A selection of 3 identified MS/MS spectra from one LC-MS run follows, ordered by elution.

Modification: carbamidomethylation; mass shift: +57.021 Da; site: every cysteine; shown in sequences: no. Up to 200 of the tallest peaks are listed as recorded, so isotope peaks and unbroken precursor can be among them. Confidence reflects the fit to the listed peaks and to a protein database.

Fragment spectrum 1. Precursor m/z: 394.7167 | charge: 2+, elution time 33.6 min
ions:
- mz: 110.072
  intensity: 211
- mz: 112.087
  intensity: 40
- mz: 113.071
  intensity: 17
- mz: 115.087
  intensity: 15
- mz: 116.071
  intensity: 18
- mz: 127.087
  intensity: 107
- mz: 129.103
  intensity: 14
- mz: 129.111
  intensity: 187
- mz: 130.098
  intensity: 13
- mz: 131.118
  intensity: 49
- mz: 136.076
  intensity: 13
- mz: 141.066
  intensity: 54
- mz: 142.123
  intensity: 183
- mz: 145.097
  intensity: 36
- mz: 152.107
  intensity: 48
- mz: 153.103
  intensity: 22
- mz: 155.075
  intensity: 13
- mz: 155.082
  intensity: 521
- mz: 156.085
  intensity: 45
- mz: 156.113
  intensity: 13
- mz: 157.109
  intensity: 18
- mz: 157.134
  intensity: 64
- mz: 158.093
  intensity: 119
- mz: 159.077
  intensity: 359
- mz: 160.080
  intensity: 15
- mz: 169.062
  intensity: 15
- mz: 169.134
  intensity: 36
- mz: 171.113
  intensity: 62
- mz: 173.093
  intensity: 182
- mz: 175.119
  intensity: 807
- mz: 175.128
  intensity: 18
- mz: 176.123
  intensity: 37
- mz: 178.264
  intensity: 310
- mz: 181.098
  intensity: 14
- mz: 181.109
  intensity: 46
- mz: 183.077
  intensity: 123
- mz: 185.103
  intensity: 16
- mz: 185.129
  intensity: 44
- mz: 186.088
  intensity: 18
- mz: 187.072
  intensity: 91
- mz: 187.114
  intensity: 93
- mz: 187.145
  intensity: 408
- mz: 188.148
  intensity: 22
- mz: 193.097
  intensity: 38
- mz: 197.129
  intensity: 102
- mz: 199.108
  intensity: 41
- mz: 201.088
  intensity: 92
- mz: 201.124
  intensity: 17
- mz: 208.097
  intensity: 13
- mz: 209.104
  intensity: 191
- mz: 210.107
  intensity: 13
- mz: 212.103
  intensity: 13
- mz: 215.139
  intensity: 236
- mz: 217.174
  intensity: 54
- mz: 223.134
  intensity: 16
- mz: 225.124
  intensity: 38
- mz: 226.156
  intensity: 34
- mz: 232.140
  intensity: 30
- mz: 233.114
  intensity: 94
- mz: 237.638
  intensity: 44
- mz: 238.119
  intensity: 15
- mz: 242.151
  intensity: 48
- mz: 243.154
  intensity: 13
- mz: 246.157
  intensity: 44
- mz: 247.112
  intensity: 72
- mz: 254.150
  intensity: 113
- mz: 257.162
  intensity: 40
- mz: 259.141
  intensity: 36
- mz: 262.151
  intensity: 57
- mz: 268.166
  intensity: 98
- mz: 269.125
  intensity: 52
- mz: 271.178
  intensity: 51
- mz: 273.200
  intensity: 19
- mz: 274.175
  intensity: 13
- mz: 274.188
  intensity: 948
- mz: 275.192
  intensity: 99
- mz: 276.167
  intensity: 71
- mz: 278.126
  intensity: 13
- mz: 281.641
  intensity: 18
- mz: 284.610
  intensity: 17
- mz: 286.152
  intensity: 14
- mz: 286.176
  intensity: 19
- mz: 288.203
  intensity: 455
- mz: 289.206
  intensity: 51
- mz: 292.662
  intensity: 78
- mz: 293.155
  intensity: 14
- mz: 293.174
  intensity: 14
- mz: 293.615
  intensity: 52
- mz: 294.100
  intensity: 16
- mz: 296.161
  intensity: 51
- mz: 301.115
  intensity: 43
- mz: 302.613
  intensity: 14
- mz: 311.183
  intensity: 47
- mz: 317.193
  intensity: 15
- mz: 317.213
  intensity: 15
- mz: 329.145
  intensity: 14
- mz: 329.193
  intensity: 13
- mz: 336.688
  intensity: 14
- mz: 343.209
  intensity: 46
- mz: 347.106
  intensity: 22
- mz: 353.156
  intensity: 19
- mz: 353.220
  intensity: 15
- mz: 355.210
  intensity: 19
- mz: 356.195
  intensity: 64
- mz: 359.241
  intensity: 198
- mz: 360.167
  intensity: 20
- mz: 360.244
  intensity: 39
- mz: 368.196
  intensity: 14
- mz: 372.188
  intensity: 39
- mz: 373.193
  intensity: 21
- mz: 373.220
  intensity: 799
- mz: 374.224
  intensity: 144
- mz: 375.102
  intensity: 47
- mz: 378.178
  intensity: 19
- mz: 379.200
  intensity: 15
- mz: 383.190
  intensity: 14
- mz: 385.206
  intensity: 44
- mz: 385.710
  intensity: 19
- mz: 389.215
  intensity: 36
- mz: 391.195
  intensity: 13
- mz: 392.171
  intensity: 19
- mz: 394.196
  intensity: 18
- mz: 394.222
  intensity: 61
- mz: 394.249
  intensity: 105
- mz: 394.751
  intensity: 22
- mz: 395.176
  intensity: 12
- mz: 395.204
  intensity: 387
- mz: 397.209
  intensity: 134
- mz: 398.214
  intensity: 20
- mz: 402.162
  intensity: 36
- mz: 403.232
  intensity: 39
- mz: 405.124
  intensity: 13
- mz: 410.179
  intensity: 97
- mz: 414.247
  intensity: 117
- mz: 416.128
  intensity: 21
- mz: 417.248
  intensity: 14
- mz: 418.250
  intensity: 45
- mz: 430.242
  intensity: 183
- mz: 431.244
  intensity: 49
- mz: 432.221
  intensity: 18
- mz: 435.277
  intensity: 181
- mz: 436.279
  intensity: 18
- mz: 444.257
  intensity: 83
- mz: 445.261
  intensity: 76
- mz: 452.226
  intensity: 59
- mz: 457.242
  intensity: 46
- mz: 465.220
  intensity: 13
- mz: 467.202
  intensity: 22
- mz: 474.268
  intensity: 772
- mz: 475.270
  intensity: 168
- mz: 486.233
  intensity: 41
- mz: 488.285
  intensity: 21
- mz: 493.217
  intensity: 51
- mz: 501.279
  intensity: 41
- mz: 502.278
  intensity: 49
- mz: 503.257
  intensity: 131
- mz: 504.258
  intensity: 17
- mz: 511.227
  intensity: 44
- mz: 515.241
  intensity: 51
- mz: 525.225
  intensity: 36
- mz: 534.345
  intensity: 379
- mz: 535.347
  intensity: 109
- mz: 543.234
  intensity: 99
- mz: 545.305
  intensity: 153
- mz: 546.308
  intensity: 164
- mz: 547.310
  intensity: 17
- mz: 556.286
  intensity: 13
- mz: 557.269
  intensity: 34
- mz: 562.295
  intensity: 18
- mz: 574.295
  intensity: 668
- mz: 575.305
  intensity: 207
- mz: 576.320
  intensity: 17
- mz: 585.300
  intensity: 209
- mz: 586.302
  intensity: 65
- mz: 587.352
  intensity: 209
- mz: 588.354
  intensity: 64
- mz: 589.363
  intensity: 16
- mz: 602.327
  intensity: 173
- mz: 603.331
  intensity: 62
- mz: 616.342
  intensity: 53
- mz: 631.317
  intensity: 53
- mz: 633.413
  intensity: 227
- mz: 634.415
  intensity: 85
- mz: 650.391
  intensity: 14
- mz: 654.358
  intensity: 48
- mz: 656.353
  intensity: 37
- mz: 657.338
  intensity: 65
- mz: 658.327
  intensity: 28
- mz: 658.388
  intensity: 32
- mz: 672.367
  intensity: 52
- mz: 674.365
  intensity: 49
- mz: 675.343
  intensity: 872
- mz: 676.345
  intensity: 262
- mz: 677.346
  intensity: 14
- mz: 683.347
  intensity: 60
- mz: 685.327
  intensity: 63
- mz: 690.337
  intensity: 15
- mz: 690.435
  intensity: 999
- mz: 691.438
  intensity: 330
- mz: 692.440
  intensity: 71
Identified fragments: 112.087 -> Imm-R-17; 157.109 -> y(1)-18; 158.093 -> y(1)-17; 175.119 -> y(1); 176.123 -> y(1) isotope; 187.145 -> a(2); 188.148 -> a(2) isotope; 197.129 -> b(2)-18; 215.139 -> b(2); 257.162 -> y(2)-17; 268.166 -> b(3)-18; 274.188 -> y(2); 275.192 -> y(2) isotope; 286.176 -> b(3); 301.115 -> internal-AND; 329.145 -> internal-NDV; 372.188 -> y(3)-17; 373.193 -> y(3)-17 isotope; 383.190 -> b(4)-17; 389.215 -> y(3); 402.162 -> internal-TAND; 486.233 -> y(4)-17; 503.257 -> y(4); 504.258 -> y(4) isotope; 556.286 -> y(5)-18; 557.269 -> y(5)-17; 574.295 -> y(5); 657.338 -> y(6)-18; 675.343 -> y(6); 676.345 -> y(6) isotope; 677.346 -> y(6) 2nd isotope
Candidates, best first:
- ITANDVR, 98%
Chemical formula: C32H57N11O12
Calculated mass: 787.4188 Da
Matched intensity: 27%
Protein: Uncharacterized protein (RHE_PF00529, Q2JYB8)
Location: 76-82
Species: Rhizobium etli

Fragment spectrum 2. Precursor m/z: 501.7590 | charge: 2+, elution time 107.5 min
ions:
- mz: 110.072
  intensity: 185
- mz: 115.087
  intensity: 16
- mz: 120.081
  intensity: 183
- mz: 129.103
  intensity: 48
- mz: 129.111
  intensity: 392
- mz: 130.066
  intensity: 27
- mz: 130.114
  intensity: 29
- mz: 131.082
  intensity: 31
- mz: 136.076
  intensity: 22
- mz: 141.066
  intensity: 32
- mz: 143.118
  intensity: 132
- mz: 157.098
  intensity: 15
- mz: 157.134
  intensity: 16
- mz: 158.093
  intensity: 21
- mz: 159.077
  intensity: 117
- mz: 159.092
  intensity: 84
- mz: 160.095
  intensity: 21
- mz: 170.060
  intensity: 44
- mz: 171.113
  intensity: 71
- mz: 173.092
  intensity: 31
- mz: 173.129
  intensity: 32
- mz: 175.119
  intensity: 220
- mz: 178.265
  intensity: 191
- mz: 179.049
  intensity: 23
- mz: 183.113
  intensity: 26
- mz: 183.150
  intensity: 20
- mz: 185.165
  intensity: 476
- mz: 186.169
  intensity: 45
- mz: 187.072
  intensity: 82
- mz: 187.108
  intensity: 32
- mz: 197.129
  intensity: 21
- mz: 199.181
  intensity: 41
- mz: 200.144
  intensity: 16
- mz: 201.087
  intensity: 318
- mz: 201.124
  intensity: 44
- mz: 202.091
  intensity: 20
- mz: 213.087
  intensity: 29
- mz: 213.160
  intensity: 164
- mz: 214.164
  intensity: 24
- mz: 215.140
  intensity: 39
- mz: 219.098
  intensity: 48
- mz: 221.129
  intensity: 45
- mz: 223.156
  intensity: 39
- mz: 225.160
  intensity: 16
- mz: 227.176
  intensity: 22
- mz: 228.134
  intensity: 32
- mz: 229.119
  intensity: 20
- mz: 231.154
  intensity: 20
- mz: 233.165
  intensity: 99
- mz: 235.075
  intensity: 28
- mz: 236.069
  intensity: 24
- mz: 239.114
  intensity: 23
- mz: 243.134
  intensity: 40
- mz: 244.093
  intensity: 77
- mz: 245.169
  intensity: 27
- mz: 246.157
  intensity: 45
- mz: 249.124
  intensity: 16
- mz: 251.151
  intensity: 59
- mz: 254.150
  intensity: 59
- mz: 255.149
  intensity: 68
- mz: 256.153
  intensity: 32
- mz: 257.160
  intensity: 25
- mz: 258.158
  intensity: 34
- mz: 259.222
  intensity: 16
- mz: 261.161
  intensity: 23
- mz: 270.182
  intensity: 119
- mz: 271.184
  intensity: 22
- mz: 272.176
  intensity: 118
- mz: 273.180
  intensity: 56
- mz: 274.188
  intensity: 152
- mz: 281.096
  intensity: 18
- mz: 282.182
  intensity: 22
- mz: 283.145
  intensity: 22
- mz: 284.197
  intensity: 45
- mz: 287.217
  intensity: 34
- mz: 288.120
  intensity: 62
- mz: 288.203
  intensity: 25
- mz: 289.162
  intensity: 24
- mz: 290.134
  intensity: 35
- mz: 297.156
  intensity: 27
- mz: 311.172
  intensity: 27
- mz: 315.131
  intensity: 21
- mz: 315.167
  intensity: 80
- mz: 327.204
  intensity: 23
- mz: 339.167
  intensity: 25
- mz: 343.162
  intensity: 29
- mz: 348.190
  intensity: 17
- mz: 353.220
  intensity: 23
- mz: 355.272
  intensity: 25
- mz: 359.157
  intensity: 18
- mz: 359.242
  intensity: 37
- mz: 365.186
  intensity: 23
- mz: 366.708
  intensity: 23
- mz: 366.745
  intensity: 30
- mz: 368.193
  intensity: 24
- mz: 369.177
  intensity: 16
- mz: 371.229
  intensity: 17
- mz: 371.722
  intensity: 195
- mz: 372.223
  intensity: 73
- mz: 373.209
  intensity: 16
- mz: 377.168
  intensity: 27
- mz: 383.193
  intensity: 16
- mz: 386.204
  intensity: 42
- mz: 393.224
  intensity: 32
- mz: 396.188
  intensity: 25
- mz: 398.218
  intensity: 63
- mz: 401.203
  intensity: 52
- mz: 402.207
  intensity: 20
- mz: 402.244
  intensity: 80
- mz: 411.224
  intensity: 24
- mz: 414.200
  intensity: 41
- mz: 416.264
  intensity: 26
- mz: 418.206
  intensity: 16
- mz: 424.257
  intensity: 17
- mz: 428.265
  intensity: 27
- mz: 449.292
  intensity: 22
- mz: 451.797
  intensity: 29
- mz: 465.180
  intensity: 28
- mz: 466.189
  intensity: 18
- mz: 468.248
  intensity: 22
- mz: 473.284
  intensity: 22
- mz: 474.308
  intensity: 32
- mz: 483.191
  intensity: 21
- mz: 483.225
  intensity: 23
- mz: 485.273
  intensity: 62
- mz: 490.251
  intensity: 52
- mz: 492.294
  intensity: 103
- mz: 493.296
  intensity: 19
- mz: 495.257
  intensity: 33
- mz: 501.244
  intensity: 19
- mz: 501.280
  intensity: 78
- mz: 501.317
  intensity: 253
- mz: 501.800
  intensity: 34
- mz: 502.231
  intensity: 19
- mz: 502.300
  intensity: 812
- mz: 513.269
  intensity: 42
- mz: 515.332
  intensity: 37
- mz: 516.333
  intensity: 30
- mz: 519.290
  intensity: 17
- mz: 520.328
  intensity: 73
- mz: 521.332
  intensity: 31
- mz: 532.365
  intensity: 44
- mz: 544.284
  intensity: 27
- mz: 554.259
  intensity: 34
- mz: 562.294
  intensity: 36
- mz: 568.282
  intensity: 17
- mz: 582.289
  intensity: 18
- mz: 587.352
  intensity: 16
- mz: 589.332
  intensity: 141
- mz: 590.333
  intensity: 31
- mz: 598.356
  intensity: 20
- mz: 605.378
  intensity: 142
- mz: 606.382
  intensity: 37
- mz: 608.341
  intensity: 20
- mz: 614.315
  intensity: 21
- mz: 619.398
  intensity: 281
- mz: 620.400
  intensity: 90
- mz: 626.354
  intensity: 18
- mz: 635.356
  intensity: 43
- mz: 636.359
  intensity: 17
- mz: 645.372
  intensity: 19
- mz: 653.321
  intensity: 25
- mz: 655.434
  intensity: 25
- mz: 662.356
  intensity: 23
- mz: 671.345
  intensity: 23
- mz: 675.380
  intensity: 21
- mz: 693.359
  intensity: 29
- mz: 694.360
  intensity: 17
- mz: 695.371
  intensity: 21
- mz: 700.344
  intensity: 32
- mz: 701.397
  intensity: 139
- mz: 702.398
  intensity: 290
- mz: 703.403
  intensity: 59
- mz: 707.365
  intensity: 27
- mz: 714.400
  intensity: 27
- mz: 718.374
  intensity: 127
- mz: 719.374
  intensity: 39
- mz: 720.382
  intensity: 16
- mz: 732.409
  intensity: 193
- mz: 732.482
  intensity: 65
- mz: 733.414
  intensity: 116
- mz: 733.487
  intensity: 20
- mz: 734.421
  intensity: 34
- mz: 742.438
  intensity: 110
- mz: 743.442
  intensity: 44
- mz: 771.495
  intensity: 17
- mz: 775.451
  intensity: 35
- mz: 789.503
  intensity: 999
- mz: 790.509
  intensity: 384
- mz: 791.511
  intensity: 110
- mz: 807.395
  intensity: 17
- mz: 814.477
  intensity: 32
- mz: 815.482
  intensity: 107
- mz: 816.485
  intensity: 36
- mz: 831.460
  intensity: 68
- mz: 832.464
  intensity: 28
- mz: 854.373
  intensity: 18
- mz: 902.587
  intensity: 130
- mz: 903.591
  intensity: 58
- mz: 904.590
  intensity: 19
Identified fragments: 159.077 -> a(2); 187.072 -> b(2); 201.087 -> y(2)-18; 202.091 -> y(2)-18 isotope; 219.098 -> y(2); 244.093 -> b(3); 290.134 -> y(3); 315.167 -> a(4); 343.162 -> b(4); 359.157 -> y(4)-18; 377.168 -> y(4); 386.204 -> a(5); 396.188 -> b(5)-18; 414.200 -> b(5); 485.273 -> a(6); 490.251 -> y(5); 495.257 -> b(6)-18; 513.269 -> b(6); 598.356 -> a(7); 608.341 -> b(7)-18; 626.354 -> b(7); 695.371 -> b(8)-18
Candidates, best first:
- GEGVAVLSAEA, 90%
Chemical formula: C42H71N11O17
Calculated mass: 1001.5029 Da
Matched intensity: 9%
Protein: Probable 3-oxoacyl-(Acyl-acp) synthase II protein (RHE_CH02476, Q2K7D3)
Location: 391-401
Species: Rhizobium etli
Likely interfering peptide: WLGEVLQR (2+), giving 175.119 -> y(1); 416.264 -> y(3); 515.332 -> y(4); 701.397 -> y(6); 814.477 -> y(7)

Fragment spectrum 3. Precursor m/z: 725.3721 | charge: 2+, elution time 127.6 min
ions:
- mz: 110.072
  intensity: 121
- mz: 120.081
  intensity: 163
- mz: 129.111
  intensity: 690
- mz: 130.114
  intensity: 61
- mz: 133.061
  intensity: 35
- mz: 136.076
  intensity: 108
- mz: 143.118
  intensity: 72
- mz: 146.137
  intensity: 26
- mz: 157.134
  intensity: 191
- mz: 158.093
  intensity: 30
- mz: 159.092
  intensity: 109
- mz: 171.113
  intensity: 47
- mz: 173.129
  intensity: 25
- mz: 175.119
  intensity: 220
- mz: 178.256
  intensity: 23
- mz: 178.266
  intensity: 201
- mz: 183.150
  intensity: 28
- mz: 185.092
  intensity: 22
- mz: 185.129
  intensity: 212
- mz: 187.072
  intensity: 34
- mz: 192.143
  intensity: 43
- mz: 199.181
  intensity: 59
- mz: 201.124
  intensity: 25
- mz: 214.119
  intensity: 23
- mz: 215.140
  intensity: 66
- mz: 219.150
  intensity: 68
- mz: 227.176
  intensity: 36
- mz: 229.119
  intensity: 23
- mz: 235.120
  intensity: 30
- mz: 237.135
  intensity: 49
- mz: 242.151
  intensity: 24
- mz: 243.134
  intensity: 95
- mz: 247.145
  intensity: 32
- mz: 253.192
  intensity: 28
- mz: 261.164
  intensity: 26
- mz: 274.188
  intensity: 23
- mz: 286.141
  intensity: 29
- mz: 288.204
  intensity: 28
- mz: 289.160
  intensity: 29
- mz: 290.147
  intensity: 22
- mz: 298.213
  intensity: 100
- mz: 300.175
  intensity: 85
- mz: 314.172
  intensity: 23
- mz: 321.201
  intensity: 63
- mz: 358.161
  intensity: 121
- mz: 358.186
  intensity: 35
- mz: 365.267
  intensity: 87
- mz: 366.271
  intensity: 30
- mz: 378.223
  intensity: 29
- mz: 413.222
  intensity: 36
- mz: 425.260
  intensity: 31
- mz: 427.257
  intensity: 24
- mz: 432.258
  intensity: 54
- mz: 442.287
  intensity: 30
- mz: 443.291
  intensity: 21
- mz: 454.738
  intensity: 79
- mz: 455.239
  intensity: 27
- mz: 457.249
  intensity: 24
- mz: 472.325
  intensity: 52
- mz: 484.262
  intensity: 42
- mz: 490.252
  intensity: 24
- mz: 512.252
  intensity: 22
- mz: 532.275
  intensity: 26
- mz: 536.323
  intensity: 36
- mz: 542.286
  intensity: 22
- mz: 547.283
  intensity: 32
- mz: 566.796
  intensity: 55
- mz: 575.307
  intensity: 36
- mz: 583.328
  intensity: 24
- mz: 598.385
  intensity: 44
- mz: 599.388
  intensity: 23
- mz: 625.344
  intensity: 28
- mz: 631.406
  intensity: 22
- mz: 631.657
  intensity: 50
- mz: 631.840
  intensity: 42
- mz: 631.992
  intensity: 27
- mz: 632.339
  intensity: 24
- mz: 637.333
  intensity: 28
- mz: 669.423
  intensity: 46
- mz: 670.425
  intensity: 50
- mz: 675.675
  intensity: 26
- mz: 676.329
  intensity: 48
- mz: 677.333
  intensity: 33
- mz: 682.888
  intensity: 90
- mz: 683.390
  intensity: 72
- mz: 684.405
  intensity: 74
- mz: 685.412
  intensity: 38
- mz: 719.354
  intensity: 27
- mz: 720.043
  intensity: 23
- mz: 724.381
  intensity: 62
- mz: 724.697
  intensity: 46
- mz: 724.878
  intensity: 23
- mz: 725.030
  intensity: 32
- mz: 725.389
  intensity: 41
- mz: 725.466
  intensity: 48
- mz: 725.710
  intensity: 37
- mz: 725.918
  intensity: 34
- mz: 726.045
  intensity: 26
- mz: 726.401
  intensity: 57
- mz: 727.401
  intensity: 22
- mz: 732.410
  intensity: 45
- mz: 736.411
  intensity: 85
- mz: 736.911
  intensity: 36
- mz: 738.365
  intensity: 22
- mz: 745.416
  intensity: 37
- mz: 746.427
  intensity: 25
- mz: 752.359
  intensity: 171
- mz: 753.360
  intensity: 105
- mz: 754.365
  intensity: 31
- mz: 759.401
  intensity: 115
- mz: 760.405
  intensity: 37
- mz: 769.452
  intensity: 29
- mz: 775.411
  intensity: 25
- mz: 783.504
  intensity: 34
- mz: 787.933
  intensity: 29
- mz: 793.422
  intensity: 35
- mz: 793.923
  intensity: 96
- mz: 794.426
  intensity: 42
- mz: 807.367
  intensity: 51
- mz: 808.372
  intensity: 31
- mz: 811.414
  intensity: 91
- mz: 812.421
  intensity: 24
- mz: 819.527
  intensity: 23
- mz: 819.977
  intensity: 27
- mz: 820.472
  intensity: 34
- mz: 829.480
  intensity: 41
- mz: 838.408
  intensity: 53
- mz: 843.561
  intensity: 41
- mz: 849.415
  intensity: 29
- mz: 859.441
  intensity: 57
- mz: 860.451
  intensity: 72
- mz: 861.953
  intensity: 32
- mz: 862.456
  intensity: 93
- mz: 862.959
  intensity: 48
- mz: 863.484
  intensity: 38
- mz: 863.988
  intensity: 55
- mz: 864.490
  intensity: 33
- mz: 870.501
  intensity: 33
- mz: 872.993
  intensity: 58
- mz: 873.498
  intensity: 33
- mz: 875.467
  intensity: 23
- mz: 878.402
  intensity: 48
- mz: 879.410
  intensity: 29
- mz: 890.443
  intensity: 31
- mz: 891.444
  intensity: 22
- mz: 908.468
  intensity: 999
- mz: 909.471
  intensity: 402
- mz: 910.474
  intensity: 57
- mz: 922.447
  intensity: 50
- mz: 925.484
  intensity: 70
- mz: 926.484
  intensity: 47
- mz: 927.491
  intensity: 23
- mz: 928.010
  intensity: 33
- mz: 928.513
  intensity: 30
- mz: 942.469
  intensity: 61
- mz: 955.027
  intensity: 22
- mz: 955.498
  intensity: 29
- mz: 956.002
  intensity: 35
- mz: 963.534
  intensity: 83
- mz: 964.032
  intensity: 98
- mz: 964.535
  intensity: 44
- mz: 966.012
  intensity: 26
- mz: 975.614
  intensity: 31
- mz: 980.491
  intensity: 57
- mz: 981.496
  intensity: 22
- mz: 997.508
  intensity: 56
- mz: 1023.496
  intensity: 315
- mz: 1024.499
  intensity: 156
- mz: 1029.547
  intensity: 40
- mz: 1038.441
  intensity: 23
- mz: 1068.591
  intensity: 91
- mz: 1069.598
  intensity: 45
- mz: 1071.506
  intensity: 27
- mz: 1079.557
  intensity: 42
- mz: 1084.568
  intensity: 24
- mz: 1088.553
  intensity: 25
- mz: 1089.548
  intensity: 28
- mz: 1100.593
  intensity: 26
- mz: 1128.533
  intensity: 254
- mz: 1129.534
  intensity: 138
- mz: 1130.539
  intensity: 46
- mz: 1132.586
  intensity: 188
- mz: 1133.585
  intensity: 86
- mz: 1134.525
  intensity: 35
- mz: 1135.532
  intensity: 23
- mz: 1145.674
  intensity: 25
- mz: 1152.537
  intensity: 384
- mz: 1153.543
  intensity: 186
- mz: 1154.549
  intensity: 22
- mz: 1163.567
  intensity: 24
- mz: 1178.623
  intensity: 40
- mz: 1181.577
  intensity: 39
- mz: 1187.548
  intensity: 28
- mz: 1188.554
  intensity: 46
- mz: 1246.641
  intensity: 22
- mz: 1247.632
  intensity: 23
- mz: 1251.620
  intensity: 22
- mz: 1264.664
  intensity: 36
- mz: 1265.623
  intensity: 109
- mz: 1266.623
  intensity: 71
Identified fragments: 136.076 -> Imm-Y; 157.134 -> a(2); 158.093 -> y(1)-17; 175.119 -> y(1); 185.129 -> b(2); 274.188 -> y(2); 298.213 -> b(3); 358.161 -> internal-IED; 427.257 -> b(4); 454.738 -> y(8)(2+); 455.239 -> y(8)(2+) isotope; 512.252 -> y(9)(2+); 536.323 -> y(4); 542.286 -> b(5); 811.414 -> y(7); 812.421 -> y(7) isotope; 908.468 -> y(8); 909.471 -> y(8) isotope; 910.474 -> y(8) 2nd isotope; 1023.496 -> y(9); 1024.499 -> y(9) isotope; 1134.525 -> y(10)-18; 1135.532 -> y(10)-18 isotope; 1152.537 -> y(10); 1153.543 -> y(10) isotope; 1154.549 -> y(10) 2nd isotope; 1265.623 -> y(11); 1266.623 -> y(11) isotope
Candidates, best first:
- ALIEDPSGMYVVR, 90%
Chemical formula: C64H104N16O20S
Calculated mass: 1448.7334 Da
Matched intensity: 32%
Protein: Hypothetical conserved membrane protein (RHE_CH00657, Q2KCG3)
Location: 134-146
Species: Rhizobium etli

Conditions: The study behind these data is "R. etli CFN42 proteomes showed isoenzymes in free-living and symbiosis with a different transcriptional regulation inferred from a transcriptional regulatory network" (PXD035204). Sample from Rhizobium etli CFN 42. The sample: strain: CFN42; material: free-living cells; setting: free-living culture; time: 6 h growth; medium: minimal medium with ammonium chloride and succinate. Enzyme used for proteolysis: trypsin. These are HCD spectra acquired on LTQ.